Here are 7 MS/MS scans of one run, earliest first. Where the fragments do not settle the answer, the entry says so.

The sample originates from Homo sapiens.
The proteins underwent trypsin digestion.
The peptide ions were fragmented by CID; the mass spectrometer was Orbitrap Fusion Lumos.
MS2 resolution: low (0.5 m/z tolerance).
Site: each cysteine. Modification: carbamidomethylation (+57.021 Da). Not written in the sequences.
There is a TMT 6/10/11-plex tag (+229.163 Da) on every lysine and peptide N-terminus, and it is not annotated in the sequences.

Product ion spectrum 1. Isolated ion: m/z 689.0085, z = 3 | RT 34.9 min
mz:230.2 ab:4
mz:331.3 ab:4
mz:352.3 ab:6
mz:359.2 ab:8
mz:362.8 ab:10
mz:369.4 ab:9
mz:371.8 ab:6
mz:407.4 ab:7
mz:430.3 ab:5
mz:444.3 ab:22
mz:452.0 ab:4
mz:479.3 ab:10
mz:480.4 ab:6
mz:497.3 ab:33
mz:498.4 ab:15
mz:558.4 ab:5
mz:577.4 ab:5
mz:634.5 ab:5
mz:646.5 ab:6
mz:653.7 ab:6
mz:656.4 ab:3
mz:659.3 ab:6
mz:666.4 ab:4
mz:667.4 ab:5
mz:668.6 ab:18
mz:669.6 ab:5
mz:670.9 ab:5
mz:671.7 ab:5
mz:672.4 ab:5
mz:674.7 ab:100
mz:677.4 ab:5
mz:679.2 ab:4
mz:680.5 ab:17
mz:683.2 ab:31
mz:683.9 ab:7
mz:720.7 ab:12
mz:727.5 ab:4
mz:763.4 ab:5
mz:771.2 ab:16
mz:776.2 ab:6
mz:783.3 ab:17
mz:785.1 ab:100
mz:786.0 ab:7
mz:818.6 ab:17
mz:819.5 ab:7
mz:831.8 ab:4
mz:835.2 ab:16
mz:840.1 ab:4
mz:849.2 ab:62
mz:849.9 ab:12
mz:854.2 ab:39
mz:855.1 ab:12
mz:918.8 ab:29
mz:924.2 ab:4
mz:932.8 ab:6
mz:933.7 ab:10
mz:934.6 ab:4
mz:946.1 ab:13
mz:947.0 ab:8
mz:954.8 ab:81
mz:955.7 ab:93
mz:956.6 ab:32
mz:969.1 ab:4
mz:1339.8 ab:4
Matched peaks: no assignments
Rank 1: no peptide assigned

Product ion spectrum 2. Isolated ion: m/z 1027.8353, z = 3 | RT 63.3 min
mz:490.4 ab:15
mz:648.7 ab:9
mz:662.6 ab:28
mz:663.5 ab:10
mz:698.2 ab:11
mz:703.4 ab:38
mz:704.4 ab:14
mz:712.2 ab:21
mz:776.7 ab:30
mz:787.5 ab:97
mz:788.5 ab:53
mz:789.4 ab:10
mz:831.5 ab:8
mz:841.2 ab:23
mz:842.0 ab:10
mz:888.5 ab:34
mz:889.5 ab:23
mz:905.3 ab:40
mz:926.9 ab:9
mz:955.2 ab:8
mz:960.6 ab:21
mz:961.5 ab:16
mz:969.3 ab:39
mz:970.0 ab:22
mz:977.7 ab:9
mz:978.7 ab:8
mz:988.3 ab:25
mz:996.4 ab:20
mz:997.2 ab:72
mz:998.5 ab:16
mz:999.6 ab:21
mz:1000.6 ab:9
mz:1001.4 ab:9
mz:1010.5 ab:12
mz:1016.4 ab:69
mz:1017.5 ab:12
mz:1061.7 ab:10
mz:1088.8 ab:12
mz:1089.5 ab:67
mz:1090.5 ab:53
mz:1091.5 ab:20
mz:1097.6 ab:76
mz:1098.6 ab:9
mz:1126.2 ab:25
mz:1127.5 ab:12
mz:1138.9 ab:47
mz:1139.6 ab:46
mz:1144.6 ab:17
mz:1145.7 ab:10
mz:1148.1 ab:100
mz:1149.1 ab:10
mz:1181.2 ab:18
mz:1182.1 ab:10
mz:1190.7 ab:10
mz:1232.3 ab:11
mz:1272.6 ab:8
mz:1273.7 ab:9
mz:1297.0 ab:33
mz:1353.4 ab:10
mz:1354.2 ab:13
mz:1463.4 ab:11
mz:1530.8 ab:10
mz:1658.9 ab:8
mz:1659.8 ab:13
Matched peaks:
* 1148.1 = b17^2
* 787.5 = y5
* 1097.6 = b16^2
* 997.2 = y15^2
* 1016.4 = y7
* 1089.5 = b7
* 1090.5 = b7 M+1
* 788.5 = y5 M+1
* 905.3 = b13^2
* 969.3 = b14^2
* 703.4 = b4
* 888.5 = y6
* 1297.0 = b20^2 or y20^2
* 776.7 = b11^2
* 662.6 = b9^2
* 1126.2 = y17^2
* 841.2 = b12^2
* 889.5 = y6 M+1
* 999.6 = y7-NH3
* 960.6 = b6
* 1181.2 = y18-H2O^2
* 1144.6 = y8
* 961.5 = b6 M+1
* 998.5 = y7-H2O
* 490.4 = y2
* 704.4 = b4 M+1
* 1659.8 = y12
* 1017.5 = y7 M+1
* 1232.3 = b19^2
* 1530.8 = y11
* 1145.7 = y8 M+1
* 1061.7 = y16^2
* 1000.6 = y7-NH3 M+1
* 1272.6 = y9
* 831.5 = b5
Rank 1: MQVDQEEPHVEEQ[Deamidated]QQQTPAENK - tentative or MQVDQEEPHVEEQQ[Deamidated]QQTPAENK - doubtful

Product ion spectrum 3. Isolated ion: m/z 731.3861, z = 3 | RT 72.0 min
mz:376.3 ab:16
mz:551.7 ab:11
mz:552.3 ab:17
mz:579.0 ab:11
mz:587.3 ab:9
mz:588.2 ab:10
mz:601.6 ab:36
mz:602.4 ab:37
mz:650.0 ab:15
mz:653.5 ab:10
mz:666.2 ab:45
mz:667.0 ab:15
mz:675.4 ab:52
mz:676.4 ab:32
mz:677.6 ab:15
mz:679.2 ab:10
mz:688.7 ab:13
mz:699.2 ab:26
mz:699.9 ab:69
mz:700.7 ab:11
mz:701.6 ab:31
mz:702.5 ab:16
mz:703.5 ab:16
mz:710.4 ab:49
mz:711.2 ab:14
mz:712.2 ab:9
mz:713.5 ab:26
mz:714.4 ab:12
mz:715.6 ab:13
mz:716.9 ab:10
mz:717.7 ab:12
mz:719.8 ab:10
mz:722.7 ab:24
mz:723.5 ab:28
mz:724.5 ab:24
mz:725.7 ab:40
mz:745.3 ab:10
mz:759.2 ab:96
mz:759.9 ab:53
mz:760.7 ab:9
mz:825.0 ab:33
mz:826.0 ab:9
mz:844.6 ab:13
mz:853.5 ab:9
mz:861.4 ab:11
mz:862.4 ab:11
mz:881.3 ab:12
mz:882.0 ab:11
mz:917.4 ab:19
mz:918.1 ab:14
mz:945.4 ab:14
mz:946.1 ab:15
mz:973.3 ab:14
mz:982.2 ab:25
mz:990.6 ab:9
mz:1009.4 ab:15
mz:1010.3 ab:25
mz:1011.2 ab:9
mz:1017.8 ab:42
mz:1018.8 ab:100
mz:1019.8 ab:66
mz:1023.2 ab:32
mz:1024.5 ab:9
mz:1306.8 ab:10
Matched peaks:
* 759.2 = b9^2
* 675.4 = y5
* 666.2 = b7^2
* 601.6 = b6^2
* 701.6 = b8^2
* 917.4 = y13^2
* 1009.4 = b13^2
* 945.4 = b12^2
* 881.3 = b11^2
* 861.4 = y7
* 588.2 = a3
* 745.3 = b4
* 990.6 = y8
Rank 1: EEQEKVEADMIQQR selected as M+1 - fairly confident
Modified residues: only the fixed ones
Formula: C86[13C]8H157N23[15N]2O32S
Theoretical neutral mass: 2190.1356 Da
Source protein: Small ribosomal subunit protein uS5m (MRPS5, P82675)

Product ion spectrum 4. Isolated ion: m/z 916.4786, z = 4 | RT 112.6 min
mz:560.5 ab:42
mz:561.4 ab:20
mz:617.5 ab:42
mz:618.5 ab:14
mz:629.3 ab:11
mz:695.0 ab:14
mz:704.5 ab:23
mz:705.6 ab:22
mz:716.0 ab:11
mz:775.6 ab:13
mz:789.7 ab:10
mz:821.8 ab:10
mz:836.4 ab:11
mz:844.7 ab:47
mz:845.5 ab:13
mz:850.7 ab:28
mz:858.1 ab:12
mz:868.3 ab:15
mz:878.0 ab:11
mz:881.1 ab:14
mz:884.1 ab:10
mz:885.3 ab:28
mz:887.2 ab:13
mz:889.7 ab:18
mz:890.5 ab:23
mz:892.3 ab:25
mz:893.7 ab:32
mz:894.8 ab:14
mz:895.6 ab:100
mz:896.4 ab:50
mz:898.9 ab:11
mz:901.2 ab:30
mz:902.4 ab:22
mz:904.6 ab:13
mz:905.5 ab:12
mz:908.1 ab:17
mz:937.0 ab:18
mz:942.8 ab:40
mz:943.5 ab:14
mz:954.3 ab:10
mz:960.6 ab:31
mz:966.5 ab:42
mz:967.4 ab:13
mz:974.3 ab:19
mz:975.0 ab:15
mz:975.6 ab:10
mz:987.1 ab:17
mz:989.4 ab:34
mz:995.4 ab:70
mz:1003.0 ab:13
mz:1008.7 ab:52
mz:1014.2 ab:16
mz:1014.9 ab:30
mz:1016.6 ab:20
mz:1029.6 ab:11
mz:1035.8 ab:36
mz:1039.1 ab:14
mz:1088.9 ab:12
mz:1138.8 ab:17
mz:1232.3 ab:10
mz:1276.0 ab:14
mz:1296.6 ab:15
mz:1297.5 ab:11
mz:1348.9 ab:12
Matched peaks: no assignments
Rank 1: unassigned

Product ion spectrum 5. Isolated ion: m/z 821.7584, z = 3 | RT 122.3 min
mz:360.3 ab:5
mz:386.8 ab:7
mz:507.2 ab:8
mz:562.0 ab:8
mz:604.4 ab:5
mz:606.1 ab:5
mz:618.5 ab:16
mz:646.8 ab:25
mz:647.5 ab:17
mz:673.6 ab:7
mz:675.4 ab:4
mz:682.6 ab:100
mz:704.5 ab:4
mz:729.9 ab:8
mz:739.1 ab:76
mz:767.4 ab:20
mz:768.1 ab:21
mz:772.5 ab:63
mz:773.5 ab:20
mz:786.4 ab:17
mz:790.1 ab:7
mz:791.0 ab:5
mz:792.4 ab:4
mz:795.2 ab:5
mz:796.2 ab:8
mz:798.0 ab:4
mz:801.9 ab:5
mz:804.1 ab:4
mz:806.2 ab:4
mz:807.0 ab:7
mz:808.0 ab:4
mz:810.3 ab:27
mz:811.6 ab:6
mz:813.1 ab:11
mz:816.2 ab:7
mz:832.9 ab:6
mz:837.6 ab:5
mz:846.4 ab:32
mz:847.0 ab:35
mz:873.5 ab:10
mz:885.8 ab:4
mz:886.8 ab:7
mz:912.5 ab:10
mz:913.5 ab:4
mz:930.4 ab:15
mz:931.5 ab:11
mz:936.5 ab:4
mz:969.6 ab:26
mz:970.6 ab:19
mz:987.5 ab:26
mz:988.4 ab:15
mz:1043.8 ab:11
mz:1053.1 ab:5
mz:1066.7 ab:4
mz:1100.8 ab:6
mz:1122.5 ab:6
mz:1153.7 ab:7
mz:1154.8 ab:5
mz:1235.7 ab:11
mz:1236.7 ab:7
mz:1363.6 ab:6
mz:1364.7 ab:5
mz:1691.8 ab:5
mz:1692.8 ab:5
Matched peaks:
* 682.6 = b12^2
* 739.1 = b13^2
* 772.5 = y7
* 846.4 = b16^2
* 987.5 = y10
* 969.6 = y10-H2O
* 646.8 = b11^2
* 773.5 = y7 M+1
* 767.4 = b14^2
* 970.6 = y10-H2O M+1
* 618.5 = b10^2
* 930.4 = y9
* 988.4 = y10 M+1
* 1235.7 = b10
* 1043.8 = b20-H2O^2 or y22^2
* 931.5 = y9 M+1
* 912.5 = y9-H2O
* 873.5 = y8
* 729.9 = b13-H2O^2
* 507.2 = y4
* 1153.7 = y12-H2O
* 386.8 = y7^2
* 1236.7 = b10 M+1
* 1363.6 = b12
* 1122.5 = b9
* 837.6 = b16-H2O^2
* 1154.8 = y12-H2O M+1
* 1691.8 = b16
* 360.3 = y3
* 1364.7 = b12 M+1
* 1692.8 = b16 M+1
* 675.4 = y6
* 704.5 = b5
* 936.5 = b7
Rank 1: FGQAATMEGIGAIGGTPPAFNRA - confident
Modified residues: only the fixed ones
Formula: C106[13C]4H172N29[15N]O32S
Theoretical neutral mass: 2462.2579 Da
Source protein: Non-POU domain-containing octamer-binding protein (NONO, Q15233)

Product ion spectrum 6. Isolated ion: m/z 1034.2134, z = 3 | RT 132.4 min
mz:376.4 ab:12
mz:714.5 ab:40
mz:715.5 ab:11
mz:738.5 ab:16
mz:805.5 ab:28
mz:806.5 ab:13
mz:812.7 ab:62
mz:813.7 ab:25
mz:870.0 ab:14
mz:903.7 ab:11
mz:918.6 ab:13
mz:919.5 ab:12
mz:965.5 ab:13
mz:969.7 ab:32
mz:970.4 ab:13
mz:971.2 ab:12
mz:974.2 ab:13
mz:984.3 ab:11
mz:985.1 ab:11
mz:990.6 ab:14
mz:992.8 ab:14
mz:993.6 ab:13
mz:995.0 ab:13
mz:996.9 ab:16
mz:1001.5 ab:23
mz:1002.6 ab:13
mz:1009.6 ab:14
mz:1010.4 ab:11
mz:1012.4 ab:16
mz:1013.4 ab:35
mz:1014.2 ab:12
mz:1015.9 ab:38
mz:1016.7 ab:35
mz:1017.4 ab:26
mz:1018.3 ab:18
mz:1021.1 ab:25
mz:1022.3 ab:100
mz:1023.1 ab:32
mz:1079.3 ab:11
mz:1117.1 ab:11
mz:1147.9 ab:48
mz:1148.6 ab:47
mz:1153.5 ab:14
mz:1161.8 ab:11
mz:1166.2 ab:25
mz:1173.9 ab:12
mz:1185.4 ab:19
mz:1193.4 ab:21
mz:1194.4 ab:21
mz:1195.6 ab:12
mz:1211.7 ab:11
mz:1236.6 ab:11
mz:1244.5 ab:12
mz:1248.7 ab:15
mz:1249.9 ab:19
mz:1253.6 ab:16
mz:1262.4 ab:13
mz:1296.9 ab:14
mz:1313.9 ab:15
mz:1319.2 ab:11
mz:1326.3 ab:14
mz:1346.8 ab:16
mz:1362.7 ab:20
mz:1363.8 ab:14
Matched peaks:
* 812.7 = b12^2
* 1147.9 = b18^2
* 714.5 = b4
* 969.7 = b15^2
* 805.5 = y5
* 1193.4 = y19^2
* 1362.7 = y10
* 1249.9 = y20^2
* 738.5 = y11^2
* 1313.9 = y21^2
* 1248.7 = y9
* 1363.8 = y10 M+1
* 806.5 = y5 M+1
* 918.6 = y6
* 376.4 = y1
* 715.5 = b4 M+1
* 1161.8 = y8
Rank 1: WGQLPTQLDQNLLNSENLNNNSK selected as M+2 - leaning or WGQLPTQLDQNLLN[Deamidated]SENLNNNSK selected as M+1 - doubtful or WGQLPTQLDQN[Deamidated]LLNSENLNNNSK selected as M+1 - doubtful
Source protein: Protein phosphatase Slingshot homolog 1 (SSH1, Q8WYL5)

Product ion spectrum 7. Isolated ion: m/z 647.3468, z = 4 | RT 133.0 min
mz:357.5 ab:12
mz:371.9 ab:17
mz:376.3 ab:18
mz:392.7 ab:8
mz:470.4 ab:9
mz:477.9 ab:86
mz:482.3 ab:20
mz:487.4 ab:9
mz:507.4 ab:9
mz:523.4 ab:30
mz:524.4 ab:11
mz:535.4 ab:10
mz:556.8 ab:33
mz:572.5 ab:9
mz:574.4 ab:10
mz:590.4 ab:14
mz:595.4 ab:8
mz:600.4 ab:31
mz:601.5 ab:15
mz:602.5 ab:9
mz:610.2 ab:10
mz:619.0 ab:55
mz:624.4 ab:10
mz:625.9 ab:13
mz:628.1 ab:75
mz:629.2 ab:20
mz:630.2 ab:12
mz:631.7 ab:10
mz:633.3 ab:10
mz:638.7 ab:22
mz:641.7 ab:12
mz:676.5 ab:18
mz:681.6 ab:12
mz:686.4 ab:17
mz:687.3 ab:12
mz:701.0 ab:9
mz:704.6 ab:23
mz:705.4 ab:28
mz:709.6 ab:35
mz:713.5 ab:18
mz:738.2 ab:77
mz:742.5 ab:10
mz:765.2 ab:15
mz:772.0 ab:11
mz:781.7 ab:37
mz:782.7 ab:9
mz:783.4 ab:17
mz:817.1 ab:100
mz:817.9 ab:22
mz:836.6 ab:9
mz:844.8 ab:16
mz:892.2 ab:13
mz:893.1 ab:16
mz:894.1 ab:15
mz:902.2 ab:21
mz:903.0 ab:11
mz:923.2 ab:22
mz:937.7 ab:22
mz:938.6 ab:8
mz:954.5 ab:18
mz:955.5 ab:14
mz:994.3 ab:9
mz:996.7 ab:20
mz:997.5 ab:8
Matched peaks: no assignments
Rank 1: no peptide assigned